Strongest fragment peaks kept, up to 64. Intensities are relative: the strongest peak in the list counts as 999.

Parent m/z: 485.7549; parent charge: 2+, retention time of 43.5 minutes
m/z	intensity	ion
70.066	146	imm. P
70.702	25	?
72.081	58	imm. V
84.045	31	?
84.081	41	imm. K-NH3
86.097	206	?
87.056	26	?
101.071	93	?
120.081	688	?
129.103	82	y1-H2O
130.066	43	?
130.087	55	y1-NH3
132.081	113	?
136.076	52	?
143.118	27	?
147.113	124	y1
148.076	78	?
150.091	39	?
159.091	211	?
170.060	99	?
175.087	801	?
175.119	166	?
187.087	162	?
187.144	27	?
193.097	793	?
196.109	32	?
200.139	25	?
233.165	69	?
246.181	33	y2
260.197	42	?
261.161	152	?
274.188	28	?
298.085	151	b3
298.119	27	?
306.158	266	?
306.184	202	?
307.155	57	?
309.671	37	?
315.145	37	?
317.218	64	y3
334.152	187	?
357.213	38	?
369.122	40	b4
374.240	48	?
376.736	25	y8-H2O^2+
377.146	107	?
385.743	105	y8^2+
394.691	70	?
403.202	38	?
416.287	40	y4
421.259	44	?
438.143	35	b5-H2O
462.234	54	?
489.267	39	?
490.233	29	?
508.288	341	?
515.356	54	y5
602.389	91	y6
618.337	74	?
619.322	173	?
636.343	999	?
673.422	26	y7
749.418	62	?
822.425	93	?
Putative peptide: C(pyrocam)GPASVVAVK
P(correct): 40%
Lower-ranked matches: something else, 60%
Neutral mass: 969.495 Da

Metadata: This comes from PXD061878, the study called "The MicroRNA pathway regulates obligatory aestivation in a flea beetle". Sample: Psylliodes chrysocephalus. Recorded for this sample: material: whole body, adult females (pool of 4). Peptides were generated by digestion with trypsin. Spectra were acquired by HCD fragmentation; the instrument was Q Exactive.